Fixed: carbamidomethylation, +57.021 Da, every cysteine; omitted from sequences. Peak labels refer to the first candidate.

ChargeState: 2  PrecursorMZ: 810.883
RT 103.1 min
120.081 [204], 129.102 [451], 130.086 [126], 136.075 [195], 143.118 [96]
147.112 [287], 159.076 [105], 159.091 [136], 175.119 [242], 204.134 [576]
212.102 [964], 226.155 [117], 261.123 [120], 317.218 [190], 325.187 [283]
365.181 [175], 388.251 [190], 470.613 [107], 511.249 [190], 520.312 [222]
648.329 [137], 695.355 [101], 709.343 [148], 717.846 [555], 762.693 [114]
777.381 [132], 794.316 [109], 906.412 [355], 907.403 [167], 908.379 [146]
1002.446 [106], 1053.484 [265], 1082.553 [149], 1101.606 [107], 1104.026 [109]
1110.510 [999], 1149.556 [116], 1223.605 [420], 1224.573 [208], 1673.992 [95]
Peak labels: 147.11 = y1, 204.13 = y2, 317.22 = y3, 388.25 = y4, 648.33 = y6, 777.38 = y7, 906.41 = y8, 1053.48 = y9, 1110.51 = y10, 1223.61 = y11, 717.85 = y13(2+), 511.25 = b5, 129.10 = y1-18, 130.09 = y1-17, 709.34 = y13-17(2+), 159.08 = a2, 212.10 = int PN, 325.19 = int PNL, 120.08 = imm(F)
Suggested sequence: GEPNLGFEEMEAIGK, very strong
Formula: C70H109N17O25S
Theoretical neutral mass: 1619.7501 Da
Share of listed intensity explained: 69%
Bond coverage: 11 of 14
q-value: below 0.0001
Protein match: Fructose-bisphosphate aldolase (BATR1942_16520, A0ABN3ZGP5)
Location: 186-200
Observed mass: 1619.751 Da
Order not shown by the fragments: G1-E2, P3-N4, M10-E11

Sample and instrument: The origin of the sample is Bacillus atrophaeus ATCC 9372. Sample details: strain: ATCC 9372; material: spores; extract: SDS-PAGE single band, trypsin digest. The protein sample was treated with trypsin for digestion. Instrument: Q Exactive HF.